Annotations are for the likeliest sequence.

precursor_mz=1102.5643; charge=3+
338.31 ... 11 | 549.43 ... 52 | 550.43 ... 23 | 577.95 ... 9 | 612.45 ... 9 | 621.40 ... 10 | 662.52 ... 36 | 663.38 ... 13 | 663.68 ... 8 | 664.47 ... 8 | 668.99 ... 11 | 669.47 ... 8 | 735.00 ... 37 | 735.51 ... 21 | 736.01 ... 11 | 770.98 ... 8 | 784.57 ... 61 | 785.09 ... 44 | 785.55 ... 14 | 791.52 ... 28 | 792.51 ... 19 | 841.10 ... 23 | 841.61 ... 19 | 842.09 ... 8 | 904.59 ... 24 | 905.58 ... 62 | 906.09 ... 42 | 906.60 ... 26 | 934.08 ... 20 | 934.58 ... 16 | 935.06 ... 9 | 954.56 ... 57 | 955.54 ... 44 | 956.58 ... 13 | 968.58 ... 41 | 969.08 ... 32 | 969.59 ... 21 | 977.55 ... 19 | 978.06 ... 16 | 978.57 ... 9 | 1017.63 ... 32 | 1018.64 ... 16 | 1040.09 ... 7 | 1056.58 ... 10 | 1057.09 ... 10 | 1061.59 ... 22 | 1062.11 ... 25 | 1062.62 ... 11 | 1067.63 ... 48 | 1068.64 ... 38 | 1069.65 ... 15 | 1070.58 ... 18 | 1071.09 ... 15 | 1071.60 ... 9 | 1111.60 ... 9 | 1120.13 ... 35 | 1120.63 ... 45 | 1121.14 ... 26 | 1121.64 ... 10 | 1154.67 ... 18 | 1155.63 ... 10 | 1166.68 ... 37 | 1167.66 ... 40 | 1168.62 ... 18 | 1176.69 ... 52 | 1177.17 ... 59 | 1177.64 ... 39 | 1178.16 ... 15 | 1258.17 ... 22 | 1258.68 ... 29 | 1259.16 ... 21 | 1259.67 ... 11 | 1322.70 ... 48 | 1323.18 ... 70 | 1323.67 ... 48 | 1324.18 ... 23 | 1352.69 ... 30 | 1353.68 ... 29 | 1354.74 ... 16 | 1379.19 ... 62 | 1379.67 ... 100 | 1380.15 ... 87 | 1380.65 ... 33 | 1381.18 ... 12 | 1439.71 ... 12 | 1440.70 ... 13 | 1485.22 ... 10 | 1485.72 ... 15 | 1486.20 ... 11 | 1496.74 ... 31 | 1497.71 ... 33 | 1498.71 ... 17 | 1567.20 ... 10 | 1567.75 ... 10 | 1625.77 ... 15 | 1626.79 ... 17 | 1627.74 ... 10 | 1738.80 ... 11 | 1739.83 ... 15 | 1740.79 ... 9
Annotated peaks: y2 +YR at 338.31, y4 +PN at 549.43, y5 +L at 662.52, y6 +E at 791.52, y7 +Y at 954.56, y8 +L at 1067.63, y9 +V at 1166.68, y10 +W at 1352.69, y11 +S at 1439.71, y12 +G at 1496.74, y13 +E at 1625.77, y22^2+ at 1323.67, b5 at 904.59, b6 +I at 1017.63, b7 +H at 1154.67, b7^2+ at 577.95, b8^2+ +S at 621.40, b10^2+ +LN at 735.00, b11^2+ +V at 784.57, b12^2+ +L at 841.10, b13^2+ +E at 905.58, b14^2+ +G at 934.08, b16^2+ +SW at 1070.58, b17^2+ +V at 1120.13, b18^2+ +L at 1176.69, b19^2+ +Y at 1258.17, b20^2+ +E at 1322.70, b21^2+ +L at 1379.67, b16-H2O^2+ at 1061.59, b18-H2O^2+ at 1167.66, b15^2+ or y24^3+ at 977.55, y4 iso1 at 550.43, y5 iso1 at 663.38, y7 iso1 at 955.54, b6 iso1 at 1018.64, y8 iso1 at 1068.64, b7 iso1 at 1155.63, y10 iso1 at 1353.68, y12 iso1 at 1497.71, y13 iso1 at 1626.79
Match: [TMT6plex]-FHFNEIHSLNVLEGSWVLYELPNYR
Match probability: 99%
Mods: a TMT 6/10/11-plex tag on the N-terminus
Molecular formula: C153[13C]4H226N37[15N]O41
Theoretical neutral mass: 3304.6872 Da
Mass error: -4.9 ppm
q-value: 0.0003
Observed mass: 3304.671 Da
Order taken from the database: F1-F3, N4-E5, L9-N10, P22-N23, Y24-R25

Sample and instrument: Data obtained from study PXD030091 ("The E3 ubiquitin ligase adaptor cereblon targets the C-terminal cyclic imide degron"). The study's record names Homo sapiens and Bos taurus. Sample details: material: eye lens; extract: tryptic peptides, high-pH reversed-phase fraction; fraction: 4. The proteins were cleaved with trypsin. MS2 spectra: CID, acquired on Orbitrap Fusion Lumos. Expect fragment mass errors of up to 0.5 m/z.